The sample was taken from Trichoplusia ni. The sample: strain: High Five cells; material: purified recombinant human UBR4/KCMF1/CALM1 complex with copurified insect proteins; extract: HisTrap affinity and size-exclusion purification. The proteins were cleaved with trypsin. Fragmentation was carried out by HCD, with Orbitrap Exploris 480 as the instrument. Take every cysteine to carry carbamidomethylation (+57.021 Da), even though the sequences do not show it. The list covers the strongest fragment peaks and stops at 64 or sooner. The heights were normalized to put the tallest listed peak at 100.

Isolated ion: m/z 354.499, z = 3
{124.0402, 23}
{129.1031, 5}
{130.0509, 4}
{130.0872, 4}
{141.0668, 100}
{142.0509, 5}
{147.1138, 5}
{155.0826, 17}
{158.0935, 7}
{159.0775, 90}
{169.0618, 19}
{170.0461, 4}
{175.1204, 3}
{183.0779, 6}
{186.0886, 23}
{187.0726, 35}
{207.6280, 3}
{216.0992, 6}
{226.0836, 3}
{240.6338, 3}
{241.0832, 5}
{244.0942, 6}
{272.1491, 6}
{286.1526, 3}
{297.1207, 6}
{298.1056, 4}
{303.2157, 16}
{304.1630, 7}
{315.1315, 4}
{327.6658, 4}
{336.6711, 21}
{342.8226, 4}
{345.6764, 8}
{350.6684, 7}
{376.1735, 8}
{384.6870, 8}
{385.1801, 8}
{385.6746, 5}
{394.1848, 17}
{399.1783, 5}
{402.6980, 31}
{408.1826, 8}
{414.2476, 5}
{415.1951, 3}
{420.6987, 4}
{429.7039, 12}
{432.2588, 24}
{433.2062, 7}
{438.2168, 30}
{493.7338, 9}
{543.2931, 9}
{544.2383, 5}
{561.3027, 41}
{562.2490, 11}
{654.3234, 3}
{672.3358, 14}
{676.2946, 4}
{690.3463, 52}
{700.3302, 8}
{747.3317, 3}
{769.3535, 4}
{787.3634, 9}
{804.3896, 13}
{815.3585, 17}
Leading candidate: GEANEEERK, probability 0.99
Molecular formula: C41H68N14O19 | Calculated monoisotopic mass: 1060.4785 Da | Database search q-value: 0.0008 | Species: Trichoplusia ni | Neutral mass: 1060.475 Da | Order taken from the database: G1-E2
Interpreted peaks:
- y1-H2O, 129.1031
- y1-NH3, 130.0872
- y1, 147.1138
- int(AN-CO), 158.0935
- a2, 159.0775
- b2-H2O, 169.0618
- int(AN), 186.0886
- b2, 187.0726
- y3-H2O++, 207.6280
- int(NE-CO), 216.0992
- int(NE-H2O), 226.0836
- int(NE), 244.0942
- y4-H2O++, 272.1491
- int(ER), 286.1526
- int(EAN-H2O), 297.1207
- y2, 303.2157
- int(EAN), 315.1315
- y5-H2O++, 336.6711
- y5++, 345.6764
- y6-NH3++, 394.1848
- y6++, 402.6980
- y3-H2O, 414.2476
- int(EER), 415.1951
- y7-NH3++, 429.7039
- y3, 432.2588
- y7++, 438.2168
- y8-H2O++, 493.7338
- y4-H2O, 543.2931
- int(EEER), 544.2383
- y4, 561.3027
- y5-H2O, 672.3358
- y5, 690.3463
- y6-NH3, 787.3634
- y6, 804.3896